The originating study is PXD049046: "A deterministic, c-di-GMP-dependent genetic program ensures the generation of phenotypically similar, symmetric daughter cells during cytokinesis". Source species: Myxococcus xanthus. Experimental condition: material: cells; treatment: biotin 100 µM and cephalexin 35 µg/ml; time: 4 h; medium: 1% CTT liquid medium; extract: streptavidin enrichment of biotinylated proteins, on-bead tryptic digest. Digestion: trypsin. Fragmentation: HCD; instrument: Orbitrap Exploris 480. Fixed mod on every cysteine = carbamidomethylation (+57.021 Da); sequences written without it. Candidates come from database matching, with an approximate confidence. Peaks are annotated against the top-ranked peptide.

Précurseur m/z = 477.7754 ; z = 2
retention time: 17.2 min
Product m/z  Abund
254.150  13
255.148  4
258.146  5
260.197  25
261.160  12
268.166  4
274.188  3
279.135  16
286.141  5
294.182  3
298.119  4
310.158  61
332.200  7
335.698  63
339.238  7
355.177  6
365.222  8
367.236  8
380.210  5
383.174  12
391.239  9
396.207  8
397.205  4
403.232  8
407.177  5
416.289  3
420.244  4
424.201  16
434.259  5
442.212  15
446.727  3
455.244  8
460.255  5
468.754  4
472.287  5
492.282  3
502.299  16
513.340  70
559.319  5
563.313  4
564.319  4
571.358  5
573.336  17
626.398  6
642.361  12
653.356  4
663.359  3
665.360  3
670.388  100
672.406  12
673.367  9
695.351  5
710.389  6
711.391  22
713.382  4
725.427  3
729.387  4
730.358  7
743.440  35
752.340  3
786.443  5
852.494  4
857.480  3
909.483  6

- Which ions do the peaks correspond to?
  y2	260.197
y4	416.289
y5	513.340
y6++	434.259
b2	442.212
b5	695.351
b2-H2O	424.201
b6-NH3++	396.207

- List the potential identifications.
  SK[Biotin]PGVIK (0.90)

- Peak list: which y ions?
  y2, y4, y5 and y6.